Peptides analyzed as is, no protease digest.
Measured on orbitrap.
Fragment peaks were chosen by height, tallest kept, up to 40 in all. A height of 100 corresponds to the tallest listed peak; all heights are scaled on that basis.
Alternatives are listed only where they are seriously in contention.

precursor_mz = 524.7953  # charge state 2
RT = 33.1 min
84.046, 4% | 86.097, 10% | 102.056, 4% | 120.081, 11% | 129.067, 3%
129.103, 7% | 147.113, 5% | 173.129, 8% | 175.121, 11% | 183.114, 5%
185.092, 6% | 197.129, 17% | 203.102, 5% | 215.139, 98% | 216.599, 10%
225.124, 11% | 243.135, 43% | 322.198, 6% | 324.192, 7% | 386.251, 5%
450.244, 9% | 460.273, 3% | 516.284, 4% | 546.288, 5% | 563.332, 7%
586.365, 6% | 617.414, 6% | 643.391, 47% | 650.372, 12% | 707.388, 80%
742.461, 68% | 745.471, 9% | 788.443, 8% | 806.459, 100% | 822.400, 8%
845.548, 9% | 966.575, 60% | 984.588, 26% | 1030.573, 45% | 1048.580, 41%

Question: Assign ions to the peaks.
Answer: 84.046 = imm E-H2O | 86.097 = imm L/I | 102.056 = a1 | 175.121 = y1 | 215.139 = a2 | 225.124 = b2-H2O | 243.135 = b2 | 324.192 = b3-H2O | 386.251 = y3-CH4SO | 450.244 = y3 | 460.273 = y8++ | 516.284 = precursor-NH3++ | 563.332 = y4 | 586.365 = y5-CH4SO | 643.391 = y6-CH4SO | 650.372 = y5 | 707.388 = y6 | 742.461 = y7-CH4SO | 788.443 = y7-H2O | 806.459 = y7 | 1048.580 = precursor

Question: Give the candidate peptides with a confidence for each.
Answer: EIVGSIKM(ox)R
Reliability: very high, 99%

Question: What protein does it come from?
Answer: AP-1 complex subunit mu-1 (AP1M1, Q9BXS5), residues 193 to 201.